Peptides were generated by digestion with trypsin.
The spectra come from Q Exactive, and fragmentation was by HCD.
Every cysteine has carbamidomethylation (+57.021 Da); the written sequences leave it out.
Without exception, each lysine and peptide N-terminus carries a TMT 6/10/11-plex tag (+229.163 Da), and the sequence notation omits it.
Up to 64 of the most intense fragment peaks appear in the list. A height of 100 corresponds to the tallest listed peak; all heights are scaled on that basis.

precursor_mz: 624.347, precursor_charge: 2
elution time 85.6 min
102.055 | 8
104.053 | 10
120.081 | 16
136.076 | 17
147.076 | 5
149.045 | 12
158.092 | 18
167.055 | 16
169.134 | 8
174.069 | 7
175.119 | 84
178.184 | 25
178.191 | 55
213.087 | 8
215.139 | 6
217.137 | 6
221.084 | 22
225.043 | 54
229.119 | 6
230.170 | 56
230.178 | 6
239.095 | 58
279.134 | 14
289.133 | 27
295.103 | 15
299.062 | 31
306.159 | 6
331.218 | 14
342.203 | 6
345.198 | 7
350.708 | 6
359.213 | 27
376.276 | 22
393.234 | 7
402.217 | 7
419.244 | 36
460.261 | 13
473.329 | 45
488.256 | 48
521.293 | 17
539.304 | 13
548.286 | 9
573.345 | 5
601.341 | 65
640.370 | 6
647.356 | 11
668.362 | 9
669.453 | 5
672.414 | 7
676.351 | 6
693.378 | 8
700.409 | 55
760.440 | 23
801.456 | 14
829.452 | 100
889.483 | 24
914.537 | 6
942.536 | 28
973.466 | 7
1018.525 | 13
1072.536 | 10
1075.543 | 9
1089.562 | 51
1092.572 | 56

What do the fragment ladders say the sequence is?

Taking the precursor at m/z 624.347 with its charge of 2+, we get a neutral mass of 1246.679 Da.

In the y series, reading runs from the C-terminus and begins at water plus a proton (19.018):
y1 175.119: +156.101 = R
y2 306.159: +131.040 = M
y3 419.244: +113.085 = L/I
y4 548.286: +129.042 = E
y5 647.356: +99.070 = V
y6 760.440: +113.084 = L/I
y7 889.483: +129.043 = E
Between the last y ion and the whole peptide (MH+): 358.20 = E with the terminal +229.16

b series, read from the N-terminus, beginning at a proton (1.007):
b1 359.213: +358.206 = E with the terminal +229.16
b2 488.256: +129.043 = E
b3 601.341: +113.085 = L/I
b4 700.409: +99.068 = V
b5 829.452: +129.043 = E
b6 942.536: +113.084 = L/I
The gap from the last b ion to the whole peptide (MH+, less water) is 287.14, which corresponds to a gap consistent with M + R, or T + W

The spectrum matches EEIVELMR, whose calculated mass is 1246.679 Da. The ladders do not distinguish L from I.

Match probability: 0.99
Peak labels:
102.055,imm. E
104.053,imm. M
158.092,y(1)-NH3
175.119,y(1)
229.119,internal VE
230.170,tag ion
289.133,y(2)-NH3
306.159,y(2)
331.218,a(1)
342.203,internal EIV
359.213,b(1)
402.217,y(3)-NH3
419.244,y(3)
460.261,a(2)
488.256,b(2)
548.286,y(4)
573.345,a(3)
601.341,b(3)
647.356,y(5)
672.414,a(4)
700.409,b(4)
760.440,y(6)
801.456,a(5)
829.452,b(5)
889.483,y(7)
914.537,a(6)
942.536,b(6)